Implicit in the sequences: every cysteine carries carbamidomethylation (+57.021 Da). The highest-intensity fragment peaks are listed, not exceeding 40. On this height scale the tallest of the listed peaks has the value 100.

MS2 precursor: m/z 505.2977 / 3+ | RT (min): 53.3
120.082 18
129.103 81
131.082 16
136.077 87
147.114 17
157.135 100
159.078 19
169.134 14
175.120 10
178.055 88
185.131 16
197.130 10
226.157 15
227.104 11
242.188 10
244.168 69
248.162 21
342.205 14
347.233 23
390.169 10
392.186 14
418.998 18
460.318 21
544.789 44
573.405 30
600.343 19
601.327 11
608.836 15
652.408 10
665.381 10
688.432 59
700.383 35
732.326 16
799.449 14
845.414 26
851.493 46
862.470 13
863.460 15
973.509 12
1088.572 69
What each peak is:
mz,ion
147.114,y1 +K
244.168,y2 +P
600.343,y5 +DQI
862.470,y7 +YV
1088.572,y9 +PQ[+0.9840]
544.789,y9^2+
608.836,y10^2+ +K
665.381,y11^2+ +I
185.131,b2 +AI
652.408,b6
129.103,y1-18
226.157,y2-18
973.509,y8-18
157.135,a2
227.104,internal-PQ[+0.9840]
242.188,internal-IK
390.169,internal-PQ[+0.9840]Y
392.186,internal-Q[+0.9840]YV
732.326,internal-PQ[+0.9840]YVDQ
136.077,Imm-Y
Peptide matches: {"AIIKPQ[+0.9840]YVDQIPK": "75%", "AIIKPQYVDQ[+0.9840]IPK": "20%"}
These differ only in where the modification sits.
Protein match: ATP-binding cassette sub-family E member 1 (ABCE1, P61221)
Position in protein: 166-178
Protein's organism: Homo sapiens
Precursor neutral mass: 1512.871 Da

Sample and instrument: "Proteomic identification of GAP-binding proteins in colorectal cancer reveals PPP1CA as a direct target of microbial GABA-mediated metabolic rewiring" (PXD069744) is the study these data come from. Sample organism: Homo sapiens. RKO lysates incubated with GAP or DMSO (DARTS), SDS-PAGE, in-gel reduction, alkylation and trypsin digestion; nanoLC C18 30-min gradient, data-dependent MS/MS on Orbitrap, label-free. Recorded for this sample: strain: RKO; material: cell lysate; health: colorectal cancer; treatment: vehicle (DMSO). The digestion used trypsin. The instrument was Orbitrap Fusion Lumos, and the fragmentation method was HCD.